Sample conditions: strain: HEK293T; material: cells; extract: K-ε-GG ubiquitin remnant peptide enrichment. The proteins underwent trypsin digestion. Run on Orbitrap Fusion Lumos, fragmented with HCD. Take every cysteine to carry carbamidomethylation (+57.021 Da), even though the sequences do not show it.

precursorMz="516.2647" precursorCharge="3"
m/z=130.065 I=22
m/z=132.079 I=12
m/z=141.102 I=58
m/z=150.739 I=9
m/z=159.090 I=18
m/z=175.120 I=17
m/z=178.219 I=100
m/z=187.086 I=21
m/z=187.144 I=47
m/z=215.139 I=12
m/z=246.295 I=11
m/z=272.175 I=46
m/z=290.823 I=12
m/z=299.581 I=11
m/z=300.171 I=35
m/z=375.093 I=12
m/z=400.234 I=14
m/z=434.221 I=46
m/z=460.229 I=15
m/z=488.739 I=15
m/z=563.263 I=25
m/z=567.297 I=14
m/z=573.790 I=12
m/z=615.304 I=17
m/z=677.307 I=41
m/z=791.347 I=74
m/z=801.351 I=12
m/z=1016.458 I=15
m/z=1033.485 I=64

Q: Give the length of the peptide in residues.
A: Residues: 11.

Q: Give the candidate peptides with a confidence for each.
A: LWTIK[GG]NNECVR, confident, 99%

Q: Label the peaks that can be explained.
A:
159.090 → imm W
175.120 → y1+
187.144 → TI-CO internal
215.139 → TI internal
272.175 → a2+
300.171 → b2+
434.221 → y3+
563.263 → y4+
573.790 → y8++
615.304 → y9-H2O++
677.307 → y5+
791.347 → y6+
1016.458 → y7-NH3+
1033.485 → y7+

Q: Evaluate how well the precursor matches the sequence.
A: The error is 0.0 ppm, given a calculated m/z of 516.2647.

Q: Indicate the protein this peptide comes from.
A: Transducin beta-like protein 3 (TBL3, Q12788), residues 589 to 599.

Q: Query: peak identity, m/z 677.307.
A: The ion y5+ gives the peak at m/z 677.307; it corresponds to the last 5 residues (NECVR), charge 1+.